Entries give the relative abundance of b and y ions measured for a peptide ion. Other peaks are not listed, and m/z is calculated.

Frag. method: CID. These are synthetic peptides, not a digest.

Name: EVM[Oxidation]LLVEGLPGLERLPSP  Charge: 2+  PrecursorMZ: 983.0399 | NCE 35
1) 300.155(30) y3
2) 539.816(10) y10²⁺
3) 569.341(50) y5
4) 602.322(40) b5
5) 682.383(20) y13²⁺
6) 698.383(60) y6
7) 701.390(90) b6
8) 776.924(20) b14²⁺
9) 811.467(10) y7
10) 830.433(70) b7
11) 868.489(50) y8
12) 868.984(50) y16²⁺
13) 881.992(70) b16²⁺
14) 887.454(130) b8
15) 918.519(20) y17²⁺
16) 925.508(40) b17²⁺
17) 965.541(999) y9
18) 1000.538(260) b9
19) 1078.625(30) y10
20) 1135.647(160) y11
21) 1264.690(110) y12
22) 1267.697(40) b12
23) 1363.758(90) y13
24) 1396.739(50) b13
25) 1552.840(40) b14
26) 1665.924(120) b15

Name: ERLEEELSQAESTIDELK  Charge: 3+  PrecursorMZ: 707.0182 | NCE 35
1) 260.197(50) y2
2) 286.151(10) b2
3) 329.164(10) b5²⁺
4) 389.239(70) y3
5) 393.685(20) b6²⁺
6) 399.235(30) b3
7) 450.227(80) b7²⁺
8) 467.740(30) y8²⁺
9) 493.743(150) b8²⁺
10) 503.259(50) y9²⁺
11) 504.266(360) y4
12) 528.278(60) b4
13) 557.772(370) b9²⁺
14) 567.288(100) y10²⁺
15) 593.291(979) b10²⁺
16) 610.804(150) y11²⁺
17) 617.350(270) y5
18) 657.812(999) b11²⁺
19) 667.346(40) y12²⁺
20) 718.398(280) y6
21) 731.867(10) y13²⁺
22) 751.852(180) b13²⁺
23) 786.363(120) b6
24) 805.430(719) y7
25) 808.394(200) b14²⁺
26) 865.908(220) b15²⁺
27) 899.447(240) b7
28) 917.452(40) y16²⁺
29) 930.429(230) b16²⁺
30) 934.473(669) y8
31) 986.479(559) b8
32) 1005.510(430) y9
33) 1114.537(100) b9
34) 1133.568(70) y10
35) 1185.575(60) b10
36) 1220.600(40) y11
37) 1314.617(20) b11

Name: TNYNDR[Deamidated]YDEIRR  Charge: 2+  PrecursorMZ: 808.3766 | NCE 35
1) 331.220(10) y2
2) 379.161(50) b3
3) 426.222(110) y6²⁺
4) 444.304(160) y3
5) 493.204(40) b4
6) 504.765(420) y7²⁺
7) 562.278(20) y8²⁺
8) 573.347(999) y4
9) 608.231(470) b5
10) 619.300(30) y9²⁺
11) 688.374(160) y5
12) 700.831(110) y10²⁺
13) 721.321(10) b11²⁺
14) 757.853(30) y11²⁺
15) 765.316(320) b6
16) 851.437(290) y6
17) 1008.522(240) y7
18) 1043.406(280) b8
19) 1172.449(20) b9
20) 1441.634(90) b11

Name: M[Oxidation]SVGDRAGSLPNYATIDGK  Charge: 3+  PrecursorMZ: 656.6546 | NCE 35
1) 204.134(50) y2
2) 235.075(50) b2
3) 319.161(80) y3
4) 334.143(80) b3
5) 384.200(10) y7²⁺
6) 391.165(10) b4
7) 395.679(10) b8²⁺
8) 432.245(30) y4
9) 439.195(40) b9²⁺
10) 489.748(999) y9²⁺
11) 495.737(190) b10²⁺
12) 533.293(100) y5
13) 544.264(30) b11²⁺
14) 546.290(50) y10²⁺
15) 589.806(20) y11²⁺
16) 601.285(70) b12²⁺
17) 604.330(150) y6
18) 618.317(70) y12²⁺
19) 662.293(10) b6
20) 682.817(60) b13²⁺
21) 718.335(70) b14²⁺
22) 731.886(40) y14²⁺
23) 733.330(30) b7
24) 767.393(110) y7
25) 768.859(40) b15²⁺
26) 789.400(40) y15²⁺
27) 790.351(30) b8
28) 817.910(450) y16²⁺
29) 825.401(40) b16²⁺
30) 867.444(290) y17²⁺
31) 877.383(90) b9
32) 881.436(70) y8
33) 882.915(60) b17²⁺
34) 910.961(140) y18²⁺
35) 978.489(589) y9
36) 990.467(480) b10

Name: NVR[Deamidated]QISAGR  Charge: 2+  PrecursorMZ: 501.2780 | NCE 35
1) 175.119(40) y1
2) 214.119(480) b2
3) 232.140(180) y2
4) 303.178(270) y3
5) 316.180(20) y6²⁺
6) 371.204(250) b3
7) 385.711(10) b7²⁺
8) 390.210(879) y4
9) 394.722(999) y7²⁺
10) 444.257(180) y8²⁺
11) 612.346(350) b5
12) 631.352(949) y6
13) 699.378(90) b6
14) 770.416(60) b7
15) 788.437(999) y7
16) 827.437(20) b8

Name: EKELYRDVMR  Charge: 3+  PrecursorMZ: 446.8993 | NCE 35
1) 129.576(30) b2²⁺
2) 175.119(30) y1
3) 258.145(10) b2
4) 306.159(40) y2
5) 338.682(100) y5²⁺
6) 387.187(20) b3
7) 405.228(110) y3
8) 410.222(60) b6²⁺
9) 420.213(460) y6²⁺
10) 476.755(579) y7²⁺
11) 520.255(50) y4
12) 541.277(999) y8²⁺
13) 582.790(30) b9²⁺
14) 605.324(30) y9²⁺

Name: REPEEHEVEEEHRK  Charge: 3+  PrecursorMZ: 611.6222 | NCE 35
1) 286.151(50) b2
2) 303.214(100) y2
3) 389.678(999) b6²⁺
4) 414.204(20) y6²⁺
5) 440.273(739) y3
6) 454.199(959) b7²⁺
7) 463.738(170) y7²⁺
8) 503.733(709) b8²⁺
9) 512.246(819) b4
10) 528.259(120) y8²⁺
11) 569.315(320) y4
12) 596.789(140) y9²⁺
13) 632.776(250) b10²⁺
14) 641.289(639) b5
15) 661.310(470) y10²⁺
16) 697.297(400) b11²⁺
17) 698.358(330) y5
18) 765.826(110) b12²⁺
19) 774.358(270) y12²⁺
20) 778.348(180) b6
21) 827.401(729) y6
22) 838.879(170) y13²⁺
23) 843.877(110) b13²⁺
24) 907.390(160) b7
25) 926.469(450) y7
26) 1006.459(90) b8
27) 1055.512(170) y8
28) 1135.501(130) b9

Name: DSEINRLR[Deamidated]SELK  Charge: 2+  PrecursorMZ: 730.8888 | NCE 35
1) 260.197(230) y2
2) 332.109(30) b3
3) 358.172(20) b6²⁺
4) 373.724(10) y6²⁺
5) 389.239(60) y3
6) 445.193(20) b4
7) 476.271(679) y4
8) 508.796(20) y8²⁺
9) 559.236(30) b5
10) 565.338(280) y9²⁺
11) 601.294(70) b10²⁺
12) 629.859(60) y10²⁺
13) 633.357(70) y5
14) 657.836(50) b11²⁺
15) 673.375(999) y11²⁺
16) 715.337(70) b6
17) 746.441(10) y6
18) 828.421(110) b7
19) 902.542(20) y7
20) 985.506(170) b8
21) 1016.585(60) y8
22) 1072.538(10) b9
23) 1129.669(30) y9
24) 1201.581(340) b10
25) 1314.665(200) b11

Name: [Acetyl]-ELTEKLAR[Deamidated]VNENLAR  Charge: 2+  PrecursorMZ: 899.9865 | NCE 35
1) 285.145(30) b2
2) 359.240(50) y3
3) 386.192(30) b3
4) 473.283(170) y4
5) 515.235(60) b4
6) 602.326(100) y5
7) 643.330(150) b5
8) 707.394(40) y12²⁺
9) 716.369(500) y6
10) 720.870(20) b12²⁺
11) 756.414(320) b6
12) 757.918(130) y13²⁺
13) 777.412(20) b13²⁺
14) 812.931(20) b14²⁺
15) 814.460(210) y14²⁺
16) 815.437(999) y7
17) 827.451(240) b7
18) 972.522(200) y8
19) 984.536(30) b8
20) 1043.559(370) y9
21) 1083.604(30) b9
22) 1156.643(320) y10
23) 1197.647(30) b10
24) 1284.738(90) y11
25) 1326.690(40) b11
26) 1413.781(20) y12
27) 1440.733(10) b12
28) 1553.817(10) b13
29) 1624.854(30) b14

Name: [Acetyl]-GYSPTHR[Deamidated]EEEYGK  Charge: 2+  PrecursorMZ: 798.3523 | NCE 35
1) 263.103(100) b2
2) 350.135(150) b3
3) 367.198(410) y3
4) 447.187(30) b4
5) 486.215(10) b8²⁺
6) 496.240(260) y4
7) 524.738(50) y8²⁺
8) 548.235(10) b5
9) 550.736(10) b9²⁺
10) 575.262(20) y9²⁺
11) 615.257(330) b10²⁺
12) 623.789(999) y10²⁺
13) 625.283(290) y5
14) 667.305(529) y11²⁺
15) 685.294(220) b6
16) 725.299(20) b12²⁺
17) 748.836(200) y12²⁺
18) 754.325(939) y6
19) 842.379(30) b7
20) 911.411(160) y7
21) 971.422(110) b8
22) 1048.469(140) y8
23) 1100.464(180) b9
24) 1149.517(20) y9
25) 1229.507(500) b10
26) 1246.570(290) y10
27) 1333.602(40) y11
28) 1392.570(200) b11
29) 1449.592(110) b12

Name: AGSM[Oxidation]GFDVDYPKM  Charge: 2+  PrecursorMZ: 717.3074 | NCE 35
1) 278.153(100) y2
2) 363.133(30) b4
3) 375.206(999) y3
4) 376.686(10) y6²⁺
5) 420.155(20) b5
6) 536.244(10) y9²⁺
7) 538.269(579) y4
8) 567.223(100) b6
9) 609.762(90) y10²⁺
10) 642.782(60) b12²⁺
11) 653.296(719) y5
12) 681.789(70) y12²⁺
13) 682.250(180) b7
14) 752.365(170) y6
15) 781.319(170) b8
16) 867.392(250) y7
17) 896.345(480) b9
18) 1014.460(130) y8
19) 1059.409(989) b10
20) 1071.482(320) y9
21) 1156.462(70) b11
22) 1218.517(30) y10

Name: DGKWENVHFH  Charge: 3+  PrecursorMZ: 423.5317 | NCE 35
1) 156.077(156) y1
2) 173.056(62) b2
3) 220.606(250) y3²⁺
4) 270.140(343) y4²⁺
5) 301.151(62) b3
6) 303.145(312) y2
7) 327.161(156) y5²⁺
8) 365.661(125) b6²⁺
9) 391.683(156) y6²⁺
10) 415.196(219) b7²⁺
11) 440.204(655) y3
12) 483.725(250) b8²⁺
13) 484.722(999) y7²⁺
14) 487.230(62) b4
15) 539.273(187) y4
16) 548.770(250) y8²⁺
17) 557.259(94) b9²⁺
18) 577.281(281) y9²⁺
19) 616.273(125) b5
20) 653.315(156) y5
21) 730.315(281) b6
22) 782.358(31) y6
23) 829.384(62) b7

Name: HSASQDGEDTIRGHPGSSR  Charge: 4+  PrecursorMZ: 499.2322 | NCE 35
1) 175.119(10) y1
2) 225.098(90) b2
3) 233.117(10) y7³⁺
4) 252.132(999) y5²⁺
5) 256.117(30) b5²⁺
6) 296.135(50) b3
7) 313.630(90) b6²⁺
8) 322.846(30) y9³⁺
9) 342.141(120) b7²⁺
10) 349.183(140) y3
11) 356.528(190) y10³⁺
12) 383.167(70) b4
13) 394.871(200) y11³⁺
14) 406.204(420) y4
15) 427.223(170) y8²⁺
16) 433.197(10) b12³⁺
17) 437.885(90) y12³⁺
18) 456.892(609) y13³⁺
19) 464.176(30) b9²⁺
20) 483.765(410) y9²⁺
21) 503.257(100) y5
22) 511.226(90) b5
23) 514.699(100) b10²⁺
24) 530.241(10) b15³⁺
25) 534.289(320) y10²⁺
26) 537.921(40) y15³⁺
27) 549.249(60) b16³⁺
28) 566.931(150) y16³⁺
29) 571.241(40) b11²⁺
30) 578.259(20) b17³⁺
31) 590.610(270) y17³⁺
32) 591.802(779) y11²⁺
33) 619.621(270) y18³⁺
34) 626.253(210) b6
35) 640.316(20) y6
36) 649.292(40) b12²⁺
37) 656.324(160) y12²⁺
38) 677.803(70) b13²⁺
39) 683.274(80) b7
40) 684.834(280) y13²⁺
41) 697.338(10) y7
42) 742.348(150) y14²⁺
43) 746.332(749) b14²⁺
44) 806.377(30) y15²⁺
45) 812.317(30) b8
46) 849.893(50) y16²⁺
47) 927.344(30) b9